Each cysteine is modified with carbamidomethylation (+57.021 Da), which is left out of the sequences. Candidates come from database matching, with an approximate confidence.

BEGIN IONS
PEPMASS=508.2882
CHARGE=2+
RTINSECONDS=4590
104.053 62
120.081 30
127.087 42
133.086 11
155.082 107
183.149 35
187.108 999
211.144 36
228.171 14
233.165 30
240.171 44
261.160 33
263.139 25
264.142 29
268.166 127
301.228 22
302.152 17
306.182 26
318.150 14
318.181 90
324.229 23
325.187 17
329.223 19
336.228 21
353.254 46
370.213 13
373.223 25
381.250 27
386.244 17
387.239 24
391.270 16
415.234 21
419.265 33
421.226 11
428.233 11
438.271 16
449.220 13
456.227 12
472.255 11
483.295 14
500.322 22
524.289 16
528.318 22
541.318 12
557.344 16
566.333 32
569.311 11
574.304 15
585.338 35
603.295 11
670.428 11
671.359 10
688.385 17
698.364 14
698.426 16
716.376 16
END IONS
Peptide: GPLIFIGMPA [0.98]
Calculated mass: 1014.5572 Da; Mass error: +4.5 ppm; Intensity explained: 75%; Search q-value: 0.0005; Neutral mass: 1014.562 Da; Order taken from the database: G1-P2, I6-G7, P9-A10
Assignments: 104.053 (immonium M), 120.081 (immonium F), 127.087 (a2), 155.082 (b2), 183.149 (int. PL-CO), 187.108 (y2), 211.144 (int. PL), 233.165 (int. IF-CO), 240.171 (a3), 261.160 (int. IF), 268.166 (b3), 302.152 (int. IGM), 318.150 (y3), 318.181 (int. FIG), 324.229 (int. PLI), 353.254 (a4), 381.250 (b4), 449.220 (int. FIGM), 500.322 (a5), 528.318 (b5), 670.428 (a7), 698.426 (b7)

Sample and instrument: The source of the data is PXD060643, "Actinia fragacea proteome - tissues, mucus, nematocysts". Sample organism: Actinia fragacea. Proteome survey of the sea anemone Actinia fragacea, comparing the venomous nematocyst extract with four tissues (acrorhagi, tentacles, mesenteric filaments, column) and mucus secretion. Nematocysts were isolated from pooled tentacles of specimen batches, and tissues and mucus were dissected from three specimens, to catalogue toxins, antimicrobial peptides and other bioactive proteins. Recorded for this sample: extract: SDT buffer protein extract, trypsin digest. Protease used: trypsin. Setup: Q Exactive HF, HCD.